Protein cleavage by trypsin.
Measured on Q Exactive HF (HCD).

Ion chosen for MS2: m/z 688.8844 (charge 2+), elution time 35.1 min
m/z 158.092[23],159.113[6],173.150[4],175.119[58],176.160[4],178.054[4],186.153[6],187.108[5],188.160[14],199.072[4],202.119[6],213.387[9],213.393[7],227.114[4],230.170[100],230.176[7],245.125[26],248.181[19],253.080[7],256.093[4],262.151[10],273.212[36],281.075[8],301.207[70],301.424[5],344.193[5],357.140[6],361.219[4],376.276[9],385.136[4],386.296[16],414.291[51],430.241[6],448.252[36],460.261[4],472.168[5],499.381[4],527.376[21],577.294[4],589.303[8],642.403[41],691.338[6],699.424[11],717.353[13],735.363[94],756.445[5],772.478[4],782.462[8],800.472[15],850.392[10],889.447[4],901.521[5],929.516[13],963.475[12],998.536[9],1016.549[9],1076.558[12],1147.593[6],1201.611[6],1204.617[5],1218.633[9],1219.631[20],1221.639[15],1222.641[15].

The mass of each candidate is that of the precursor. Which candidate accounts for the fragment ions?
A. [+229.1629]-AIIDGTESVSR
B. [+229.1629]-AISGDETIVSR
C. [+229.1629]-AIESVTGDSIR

Answer: A ([+229.1629]-AIIDGTESVSR). Matched fragment ions of the b and y series: 17 for A, 8 for B and 5 for C.

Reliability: 99%
Matched peaks: 158.092 is y1-17; 159.113 is int(SV-28); 175.119 is y1; 187.108 is int(SV); 230.170 is whole tag; 245.125 is y2-17; 262.151 is y2; 273.212 is a1; 301.207 is b1; 344.193 is y3-17; 361.219 is y3; 386.296 is a2; 414.291 is b2; 430.241 is y4-18; 448.252 is y4; 499.381 is a3; 527.376 is b3; 577.294 is y5; 642.403 is b4; 699.424 is b5; 717.353 is y7-18; 735.363 is y7; 772.478 is a6; 782.462 is b6-18; 800.472 is b6; 850.392 is y8; 901.521 is a7; 929.516 is b7; 963.475 is y9; 998.536 is b8-18; 1016.549 is b8; 1076.558 is y10